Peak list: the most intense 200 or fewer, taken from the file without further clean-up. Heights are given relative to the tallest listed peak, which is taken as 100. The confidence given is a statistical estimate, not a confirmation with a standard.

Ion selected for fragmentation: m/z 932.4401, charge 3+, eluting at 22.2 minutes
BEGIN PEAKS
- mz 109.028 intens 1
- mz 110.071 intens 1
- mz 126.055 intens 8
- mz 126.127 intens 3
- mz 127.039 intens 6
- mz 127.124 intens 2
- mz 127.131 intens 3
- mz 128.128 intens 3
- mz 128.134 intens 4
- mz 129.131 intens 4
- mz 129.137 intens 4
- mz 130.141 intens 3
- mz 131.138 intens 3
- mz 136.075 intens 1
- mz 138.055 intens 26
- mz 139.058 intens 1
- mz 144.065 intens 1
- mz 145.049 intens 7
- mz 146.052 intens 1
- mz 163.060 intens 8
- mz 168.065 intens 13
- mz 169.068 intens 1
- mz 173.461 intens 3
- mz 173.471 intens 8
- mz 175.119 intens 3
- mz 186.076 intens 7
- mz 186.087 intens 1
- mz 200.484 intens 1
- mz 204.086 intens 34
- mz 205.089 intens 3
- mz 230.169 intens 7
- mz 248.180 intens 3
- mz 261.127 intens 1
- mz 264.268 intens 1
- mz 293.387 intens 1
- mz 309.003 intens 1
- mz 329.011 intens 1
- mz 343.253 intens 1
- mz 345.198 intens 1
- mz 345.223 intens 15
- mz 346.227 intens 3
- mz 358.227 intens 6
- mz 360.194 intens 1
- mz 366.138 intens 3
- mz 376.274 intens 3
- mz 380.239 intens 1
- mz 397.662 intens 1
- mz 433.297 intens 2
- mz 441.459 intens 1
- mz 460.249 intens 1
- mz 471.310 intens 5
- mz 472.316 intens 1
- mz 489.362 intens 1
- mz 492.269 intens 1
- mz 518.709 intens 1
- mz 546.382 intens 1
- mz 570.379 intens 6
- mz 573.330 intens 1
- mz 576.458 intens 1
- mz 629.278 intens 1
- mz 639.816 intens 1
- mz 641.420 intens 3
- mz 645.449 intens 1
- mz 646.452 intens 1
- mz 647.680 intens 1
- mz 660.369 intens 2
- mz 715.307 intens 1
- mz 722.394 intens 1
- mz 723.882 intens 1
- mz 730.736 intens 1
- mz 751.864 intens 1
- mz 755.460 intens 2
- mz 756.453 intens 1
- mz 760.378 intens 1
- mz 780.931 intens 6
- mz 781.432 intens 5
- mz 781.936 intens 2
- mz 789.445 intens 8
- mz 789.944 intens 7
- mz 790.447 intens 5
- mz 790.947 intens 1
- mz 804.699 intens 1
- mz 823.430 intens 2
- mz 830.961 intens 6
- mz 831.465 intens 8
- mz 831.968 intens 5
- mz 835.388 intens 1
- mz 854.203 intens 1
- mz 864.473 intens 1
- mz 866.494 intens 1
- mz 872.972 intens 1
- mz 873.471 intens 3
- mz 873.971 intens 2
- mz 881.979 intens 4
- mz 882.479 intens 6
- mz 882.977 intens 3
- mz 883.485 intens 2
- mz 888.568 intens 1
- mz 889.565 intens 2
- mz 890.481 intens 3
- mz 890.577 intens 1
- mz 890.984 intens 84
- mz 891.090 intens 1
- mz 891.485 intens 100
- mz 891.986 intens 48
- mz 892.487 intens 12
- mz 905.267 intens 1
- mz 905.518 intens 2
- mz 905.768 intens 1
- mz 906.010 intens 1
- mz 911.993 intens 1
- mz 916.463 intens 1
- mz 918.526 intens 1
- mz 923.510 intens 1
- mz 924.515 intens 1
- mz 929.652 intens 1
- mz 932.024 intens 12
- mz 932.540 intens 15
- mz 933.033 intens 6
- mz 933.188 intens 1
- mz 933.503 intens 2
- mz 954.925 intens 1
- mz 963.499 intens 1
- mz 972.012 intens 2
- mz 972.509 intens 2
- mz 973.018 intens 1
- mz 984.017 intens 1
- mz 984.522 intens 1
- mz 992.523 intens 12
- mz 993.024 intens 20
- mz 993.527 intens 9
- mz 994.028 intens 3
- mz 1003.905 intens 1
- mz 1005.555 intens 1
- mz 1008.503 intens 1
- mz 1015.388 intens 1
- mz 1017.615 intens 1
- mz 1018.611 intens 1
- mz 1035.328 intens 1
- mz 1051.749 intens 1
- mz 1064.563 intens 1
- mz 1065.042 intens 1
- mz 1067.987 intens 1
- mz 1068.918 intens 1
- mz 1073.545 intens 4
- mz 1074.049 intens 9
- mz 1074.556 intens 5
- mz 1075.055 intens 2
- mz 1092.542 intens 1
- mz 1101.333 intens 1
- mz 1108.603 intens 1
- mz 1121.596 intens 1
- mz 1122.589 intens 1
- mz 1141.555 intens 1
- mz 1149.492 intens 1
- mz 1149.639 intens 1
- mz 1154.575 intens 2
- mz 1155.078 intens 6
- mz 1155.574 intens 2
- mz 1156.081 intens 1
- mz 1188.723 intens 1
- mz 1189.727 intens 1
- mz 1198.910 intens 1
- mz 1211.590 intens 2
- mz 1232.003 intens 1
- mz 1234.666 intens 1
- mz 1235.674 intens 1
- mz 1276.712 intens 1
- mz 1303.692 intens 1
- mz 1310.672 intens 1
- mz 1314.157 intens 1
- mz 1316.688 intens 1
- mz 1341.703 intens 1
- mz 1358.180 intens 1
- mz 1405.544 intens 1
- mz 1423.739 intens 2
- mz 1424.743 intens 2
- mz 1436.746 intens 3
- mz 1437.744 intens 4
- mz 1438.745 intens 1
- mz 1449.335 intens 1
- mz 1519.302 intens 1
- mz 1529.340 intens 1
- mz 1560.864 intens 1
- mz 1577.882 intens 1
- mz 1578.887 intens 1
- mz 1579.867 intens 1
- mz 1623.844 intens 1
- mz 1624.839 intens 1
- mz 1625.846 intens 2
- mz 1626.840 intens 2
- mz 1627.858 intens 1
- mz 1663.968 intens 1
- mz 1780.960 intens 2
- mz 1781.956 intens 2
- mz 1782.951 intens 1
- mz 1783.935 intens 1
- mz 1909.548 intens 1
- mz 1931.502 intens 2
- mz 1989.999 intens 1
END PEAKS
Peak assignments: reporter ion 126.127; reporter ion 127.124; reporter ion 127.131; reporter ion 128.128; reporter ion 128.134; reporter ion 129.131; reporter ion 129.137; reporter ion 130.141; reporter ion 131.138; HexNAc fragment 138.055; HexNAc fragment 13C 139.058; HexNAc fragment 144.065; HexNAc-2H2O 168.065; HexNAc-2H2O 13C 169.068; y1 175.119; HexNAc-H2O 186.076; int(AN) 186.087; HexNAc 204.086; HexNAc 13C 205.089; intact tag 230.169; y3 345.223; y3 13C 346.227; b1 358.227; HexHexNAc 366.138; b2 471.310; b2 13C 472.316; b3 570.379; y5 573.330; b4 641.420; y6 660.369; b5 755.460; Y0++ 789.445; Y0++ 13C 789.944; Y0++ 13C2 790.447; Y0++ 13C3 790.947; y7 823.430; Y1++ 890.984; Y1++ 13C 891.485; Y1++ 13C2 891.986; Y1++ 13C3 892.487; Y2++ 992.523; Y2++ 13C 993.024; Y2++ 13C2 993.527; Y2++ 13C3 994.028; Y3++ 1073.545; Y3++ 13C 1074.049; Y3++ 13C2 1074.556; Y3++ 13C3 1075.055; Y4++ 1154.575; Y4++ 13C 1155.078; Y4++ 13C2 1155.574; Y4++ 13C3 1156.081; Y0 1577.882; Y0 13C 1578.887; Y1 1780.960; Y1 13C 1781.956; Y1 13C2 1782.951
Best candidate: [TMT6plex]-QLVAN[Glycan:HexNAc2Hex5]YSIDGLR with an M+1 precursor (0.90)
Modifications: a TMT 6/10/11-plex tag on the N-terminus and an N-glycan of composition HexNAc2Hex5 on N5
Intensity explained: 67%
Bonds covered: 9 of 11
Source protein: alpha-amylase (CTHT_0020660, G0S3D9)
Position in protein: 216-227
Order taken from the database: I8-D9, G10-L11

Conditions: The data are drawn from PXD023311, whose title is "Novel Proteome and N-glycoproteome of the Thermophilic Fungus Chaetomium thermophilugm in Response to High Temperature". The biological source of the sample is Thermochaetoides thermophila. The protease used was trypsin. The mass spectrometer used was Q Exactive Plus, with HCD as the fragmentation method.